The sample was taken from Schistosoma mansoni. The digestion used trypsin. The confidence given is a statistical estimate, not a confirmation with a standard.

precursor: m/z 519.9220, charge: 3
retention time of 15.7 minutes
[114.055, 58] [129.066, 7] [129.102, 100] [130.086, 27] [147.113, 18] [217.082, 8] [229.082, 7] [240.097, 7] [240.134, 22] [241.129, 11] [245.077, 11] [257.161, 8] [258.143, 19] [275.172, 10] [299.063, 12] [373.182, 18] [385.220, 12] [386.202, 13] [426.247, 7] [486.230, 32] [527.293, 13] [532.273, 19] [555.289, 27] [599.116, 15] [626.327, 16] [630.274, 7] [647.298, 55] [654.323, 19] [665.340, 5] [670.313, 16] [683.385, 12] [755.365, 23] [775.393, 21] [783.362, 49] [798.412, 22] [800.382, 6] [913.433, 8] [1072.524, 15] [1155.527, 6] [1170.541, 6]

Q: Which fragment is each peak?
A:
b1 114.06
y1-H2O 129.10
y1-NH3 130.09
y1 147.11
DT internal 217.08
b2 229.08
DE internal 245.08
y2-H2O 257.16
y2-NH3 258.14
y2 275.17
DTR internal 373.18
y3-H2O 385.22
y3-NH3 386.20
TRPA internal 426.25
b4 486.23
y4 532.27
a6 626.33
y5-NH3 630.27
y5 647.30
b6 654.32
y11²⁺ 665.34
a7 755.37
y6 775.39
b7 783.36
y9 1072.52
b10 1155.53

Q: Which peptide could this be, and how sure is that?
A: (+42.01)-ADTRPAEKDEQQK
Match confidence: 0.99

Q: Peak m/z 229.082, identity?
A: The peak at m/z 229.082 is b2: the first 2 residues (AD), charge 1+.

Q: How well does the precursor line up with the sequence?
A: theoretical_mz=519.9216; error=+0.7 ppm.

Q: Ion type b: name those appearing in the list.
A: b1, b2, b4, b6, b7 and b10.

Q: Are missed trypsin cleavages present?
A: Missed cleavage count: 1; located after K8.